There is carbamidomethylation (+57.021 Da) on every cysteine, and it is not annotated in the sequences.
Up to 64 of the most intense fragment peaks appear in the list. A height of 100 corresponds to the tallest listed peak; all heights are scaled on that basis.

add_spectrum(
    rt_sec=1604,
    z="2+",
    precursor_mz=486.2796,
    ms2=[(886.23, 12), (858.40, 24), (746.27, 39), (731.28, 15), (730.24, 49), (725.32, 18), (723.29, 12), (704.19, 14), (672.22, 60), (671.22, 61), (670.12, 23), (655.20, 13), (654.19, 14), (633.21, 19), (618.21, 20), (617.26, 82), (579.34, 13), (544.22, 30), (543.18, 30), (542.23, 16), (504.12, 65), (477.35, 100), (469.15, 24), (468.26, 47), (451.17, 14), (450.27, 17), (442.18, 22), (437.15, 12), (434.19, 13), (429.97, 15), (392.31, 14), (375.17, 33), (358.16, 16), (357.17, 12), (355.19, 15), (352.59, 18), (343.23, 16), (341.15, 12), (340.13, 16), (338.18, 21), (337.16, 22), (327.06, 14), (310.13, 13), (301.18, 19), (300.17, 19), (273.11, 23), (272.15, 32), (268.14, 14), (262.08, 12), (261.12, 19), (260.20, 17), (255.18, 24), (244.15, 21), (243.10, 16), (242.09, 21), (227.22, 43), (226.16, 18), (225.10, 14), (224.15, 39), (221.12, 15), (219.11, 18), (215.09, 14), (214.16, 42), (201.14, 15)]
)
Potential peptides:
1. QLILENNK: 99%
Modifications: none
Monoisotopic mass: 970.5447 Da
Precursor mass error: -0.1 ppm
Matched intensity: 40%
Cleavages seen: 5 of 7
Taxon: Bacillus subtilis
Annotated peaks:
ion	m/z
a2	214.16
b2-H2O	224.15
b2	242.09
y2	261.12
b3-H2O	337.16
b3	355.19
y3-H2O	357.17
y3-NH3	358.16
y3	375.17
b4-H2O	450.27
b4	468.26
precursor-H2O++	477.35
y4	504.12
b5-H2O	579.34
y5	617.26
y5 isotope	618.21
y6	730.24
y6 isotope	731.28

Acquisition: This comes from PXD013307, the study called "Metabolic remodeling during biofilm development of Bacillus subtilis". Biological source: Bacillus subtilis subsp. subtilis NCIB 3610 = ATCC 6051 = DSM 10. Recorded for this sample: strain: NCIB 3610; material: pellicle biofilm cells; time: 28 h. Cleaved with trypsin. Note that fragmentation was by HCD. Fragment masses are of low resolution, good to about 0.5 m/z.